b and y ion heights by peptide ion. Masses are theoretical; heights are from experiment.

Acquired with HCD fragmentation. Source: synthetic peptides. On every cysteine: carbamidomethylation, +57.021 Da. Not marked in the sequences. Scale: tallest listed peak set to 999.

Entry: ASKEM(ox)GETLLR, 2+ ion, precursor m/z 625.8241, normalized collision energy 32
159.076	78	b2
175.119	389	y1
287.171	169	b3
288.203	117	y2
401.287	104	y3
416.214	402	b4
482.742	13	y8^2+
502.335	311	y4
538.768	39	b10^2+
546.790	973	y9^2+
563.249	78	b5
590.306	610	y10^2+
620.271	13	b6
631.377	130	y5
688.399	999	y6
749.313	26	b7
835.434	649	y7
850.361	13	b8
963.445	39	b9
964.477	869	y8
1092.572	91	y9
1179.604	26	y10

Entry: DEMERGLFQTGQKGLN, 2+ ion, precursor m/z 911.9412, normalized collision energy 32
133.061	115	y1
245.077	256	b2
376.117	64	b3
431.261	653	y4
616.341	179	y6
661.261	179	b5
717.389	166	y7
718.282	115	b6
789.372	999	b14^2+
831.367	359	b7
845.914	487	b15^2+
854.428	179	y15^2+
978.435	563	b8
1106.494	666	b9
1207.541	256	b10
1264.563	307	b11
1392.621	410	b12

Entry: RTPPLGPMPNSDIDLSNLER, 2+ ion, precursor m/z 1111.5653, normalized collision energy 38
175.119	582	y1
258.156	165	b2
304.162	33	y2
417.246	44	y3
531.289	22	y4
565.346	99	b5
618.321	33	y5
622.367	77	b6
731.405	999	y6
746.367	22	b14^2+
846.432	33	y7
850.460	209	b8
959.516	373	y8
982.991	132	y18^2+
1061.556	33	b10
1263.615	252	b12
1372.670	121	y12
1491.726	263	b14
1657.785	33	y15

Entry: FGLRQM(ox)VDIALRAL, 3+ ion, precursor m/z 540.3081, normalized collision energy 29
132.102	30	y1
203.139	10	y2
205.097	100	b2
272.184	20	y5^2+
301.674	30	b5^2+
318.181	10	b3
328.726	40	y6^2+
359.240	90	y3
375.192	300	b6^2+
424.726	80	b7^2+
472.324	400	y4
474.282	50	b4
482.239	719	b8^2+
538.781	40	b9^2+
543.361	999	y5
602.341	60	b5
651.372	110	y11^2+
656.445	529	y6
707.914	190	y12^2+
708.893	40	b12^2+
736.424	539	y13^2+
744.411	20	b13^2+
749.376	150	b6
771.472	549	y7
848.445	60	b7
870.541	80	y8
963.472	200	b8

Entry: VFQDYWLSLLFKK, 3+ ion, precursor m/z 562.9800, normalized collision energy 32
147.113	120	y1
247.144	250	b2
268.184	20	y4^2+
275.208	240	y2
324.726	10	y5^2+
368.242	50	y6^2+
375.203	40	b3
422.276	300	y3
424.784	40	y7^2+
490.230	70	b4
517.823	120	y8^2+
535.360	290	y4
599.355	110	y9^2+
648.444	210	y5
653.293	70	b5
656.869	180	y10^2+
720.898	290	y11^2+
735.476	999	y6
794.432	400	y12^2+
839.372	100	b6
848.560	659	y7
952.456	10	b7
1034.640	370	y8
1197.703	180	y9
1312.730	260	y10

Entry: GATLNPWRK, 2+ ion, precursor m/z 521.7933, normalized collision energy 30
129.066	60	b2
147.113	100	y1
230.114	420	b3
293.677	10	y4^2+
303.214	40	y2
343.198	60	b4
350.698	90	y5^2+
407.240	80	y6^2+
457.241	50	b5
457.764	180	y7^2+
489.293	20	y3
493.283	50	y8^2+
554.293	40	b6
586.346	999	y4
700.389	739	y5
813.473	220	y6
896.474	30	b8
914.521	140	y7